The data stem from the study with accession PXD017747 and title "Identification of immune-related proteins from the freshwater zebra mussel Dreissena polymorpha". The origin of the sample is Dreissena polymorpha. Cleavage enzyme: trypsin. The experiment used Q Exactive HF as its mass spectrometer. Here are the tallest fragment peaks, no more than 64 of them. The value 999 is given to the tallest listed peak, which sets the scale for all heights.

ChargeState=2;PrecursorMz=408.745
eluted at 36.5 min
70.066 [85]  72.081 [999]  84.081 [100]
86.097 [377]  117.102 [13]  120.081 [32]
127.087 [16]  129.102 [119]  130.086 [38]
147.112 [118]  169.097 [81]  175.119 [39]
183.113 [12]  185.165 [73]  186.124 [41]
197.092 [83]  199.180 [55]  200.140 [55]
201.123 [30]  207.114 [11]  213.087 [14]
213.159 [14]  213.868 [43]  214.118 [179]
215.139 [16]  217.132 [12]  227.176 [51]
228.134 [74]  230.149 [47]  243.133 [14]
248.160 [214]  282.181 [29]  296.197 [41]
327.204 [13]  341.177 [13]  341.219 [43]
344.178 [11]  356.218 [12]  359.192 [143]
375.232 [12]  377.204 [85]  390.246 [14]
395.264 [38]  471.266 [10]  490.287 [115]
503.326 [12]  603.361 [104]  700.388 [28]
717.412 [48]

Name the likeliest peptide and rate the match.
* VNLIETK 0.99

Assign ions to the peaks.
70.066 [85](unknown)  72.081 [999](imm(V))  84.081 [100](imm(K-NH3))
86.097 [377](imm(L/I))  117.102 [13](unknown)  120.081 [32](unknown)
127.087 [16](unknown)  129.102 [119](y1-H2O)  130.086 [38](y1-NH3)
147.112 [118](y1)  169.097 [81](unknown)  175.119 [39](unknown)
183.113 [12](unknown)  185.165 [73](unknown)  186.124 [41](a2)
197.092 [83](b2-NH3)  199.180 [55](int. LI-CO)  200.140 [55](int. NL-CO)
201.123 [30](unknown)  207.114 [11](unknown)  213.087 [14](unknown)
213.159 [14](unknown)  213.868 [43](unknown)  214.118 [179](b2)
215.139 [16](int. IE-CO)  217.132 [12](unknown)  227.176 [51](int. LI)
228.134 [74](int. NL)  230.149 [47](y2-H2O)  243.133 [14](int. IE)
248.160 [214](y2)  282.181 [29](unknown)  296.197 [41](unknown)
327.204 [13](b3)  341.177 [13](unknown)  341.219 [43](int. NLI)
344.178 [11](int. IET)  356.218 [12](int. LIE)  359.192 [143](y3-H2O)
375.232 [12](unknown)  377.204 [85](y3)  390.246 [14](unknown)
395.264 [38](unknown)  471.266 [10](unknown)  490.287 [115](y4)
503.326 [12](unknown)  603.361 [104](unknown)  700.388 [28](y6-NH3)
717.412 [48](y6)

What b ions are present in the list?
b2 and b3.

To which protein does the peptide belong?
C-type lectin domain-containing protein (DPMN_100969, A0A9D4R7X0), residues 136 to 142 (not unique: other genes encoding it, 1).

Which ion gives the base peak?
At m/z 72.081 the ion is imm(V), which denotes the immonium ion of valine.